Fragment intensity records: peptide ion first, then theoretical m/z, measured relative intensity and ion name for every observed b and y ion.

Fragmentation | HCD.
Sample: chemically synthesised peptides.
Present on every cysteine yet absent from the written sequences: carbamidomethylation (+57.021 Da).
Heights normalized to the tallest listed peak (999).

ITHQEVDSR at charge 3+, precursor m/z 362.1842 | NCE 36
    175.119=171 <y1>
    262.151=999 <y2>
    352.198=28 <b3>
    367.177=78 <y6 2+>
    377.178=130 <y3>
    435.707=23 <y7 2+>
    476.246=69 <y4>
    480.257=26 <b4>
    605.289=86 <y5>
    733.348=174 <y6>

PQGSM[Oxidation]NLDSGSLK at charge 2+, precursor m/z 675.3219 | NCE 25
    147.113=372 <y1>
    226.119=999 <b2>
    260.197=116 <y2>
    283.140=183 <b3>
    347.229=63 <y3>
    370.172=164 <b4>
    404.250=53 <y4>
    491.282=532 <y5>
    517.208=59 <b5>
    534.255=40 <y10 2+>
    606.309=223 <y6>
    626.796=409 <y12 2+>
    719.393=71 <y7>
    744.334=60 <b7>
    833.436=135 <y8>
    859.361=340 <b8>
    980.472=101 <y9>
    1067.504=71 <y10>
    1124.525=779 <y11>
    1203.531=63 <b12>
    1252.584=66 <y12>

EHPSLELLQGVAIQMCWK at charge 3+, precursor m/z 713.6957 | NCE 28
    147.113=275 <y1>
    267.109=172 <b2>
    333.192=63 <y2>
    403.706=50 <b7 2+>
    433.207=62 <y6 2+>
    460.248=162 <b8 2+>
    493.223=193 <y3>
    524.277=84 <b9 2+>
    552.788=416 <b10 2+>
    602.322=210 <b11 2+>
    610.799=52 <y10 2+>
    624.263=357 <y4>
    637.841=62 <b12 2+>
    693.320=218 <b6>
    752.322=384 <y5>
    788.405=72 <y13 2+>
    806.404=769 <b7>
    865.406=591 <y6>
    919.488=574 <b8>
    936.443=999 <y7>
    1035.511=232 <y8>
    1047.547=74 <b9>
    1092.533=566 <y9>
    1104.568=328 <b10>
    1220.591=162 <y10>

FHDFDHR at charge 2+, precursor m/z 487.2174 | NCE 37
    175.119=454 <y1>
    285.135=400 <b2>
    312.178=999 <y2>
    413.683=164 <y6 2+>
    574.273=91 <y4>
    689.300=208 <y5>

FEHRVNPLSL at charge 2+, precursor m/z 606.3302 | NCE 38
    110.071=57 <immonium H>
    132.102=90 <y1>
    219.134=144 <y2>
    277.118=72 <b2>
    332.218=4 <y3>
    335.177=56 <b5 2+>
    392.198=979 <b6 2+>
    414.177=48 <b3>
    429.271=31 <y4>
    440.725=346 <b7 2+>
    497.267=10 <b8 2+>
    540.783=6 <b9 2+>
    570.278=154 <b4>
    669.347=67 <b5>
    783.390=999 <b6>
    798.483=37 <y7>
    880.442=22 <b7>
    935.542=76 <y8>
    993.526=42 <b8>
    1064.585=16 <y9>
    1080.558=10 <b9>